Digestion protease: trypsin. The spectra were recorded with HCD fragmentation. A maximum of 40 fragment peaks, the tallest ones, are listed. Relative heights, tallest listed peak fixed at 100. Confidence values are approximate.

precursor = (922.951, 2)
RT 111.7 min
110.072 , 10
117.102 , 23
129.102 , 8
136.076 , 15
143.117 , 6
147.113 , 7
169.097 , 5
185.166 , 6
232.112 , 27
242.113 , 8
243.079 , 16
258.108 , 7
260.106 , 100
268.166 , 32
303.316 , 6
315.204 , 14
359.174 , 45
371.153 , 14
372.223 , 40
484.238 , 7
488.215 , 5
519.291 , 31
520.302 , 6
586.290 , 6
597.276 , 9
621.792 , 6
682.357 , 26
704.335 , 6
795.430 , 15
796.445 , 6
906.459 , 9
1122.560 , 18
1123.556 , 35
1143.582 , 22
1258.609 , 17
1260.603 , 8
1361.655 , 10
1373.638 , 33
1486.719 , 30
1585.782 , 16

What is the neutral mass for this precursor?
1843.887 Da, obtained as 2 × (m/z − 1.00728).

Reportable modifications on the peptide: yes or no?
Yes. To report: carbamidomethylation on C2.

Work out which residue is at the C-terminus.
K (lysine).

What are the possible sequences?
VC[+57.0215]VLDDGYQLYFGPAK (prob. 0.99)

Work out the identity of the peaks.
147.113 → y1
315.204 → y3
372.223 → y4
519.291 → y5
682.357 → y6
1143.582 → y10
1258.609 → y11
1373.638 → y12
1486.719 → y13
1585.782 → y14
260.106 → b2
359.174 → b3
129.102 → y1-H2O
232.112 → a2
169.097 → internal PA
488.215 → internal C[+57.0215]VLD
136.076 → imm(Y)

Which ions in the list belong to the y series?
y1, y3, y4, y5, y6, y10, y11, y12, y13 and y14.

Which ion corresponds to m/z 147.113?
The peak at m/z 147.113 is the ion y1, which here means the last residue (K), charge 1+.

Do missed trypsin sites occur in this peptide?
No missed sites.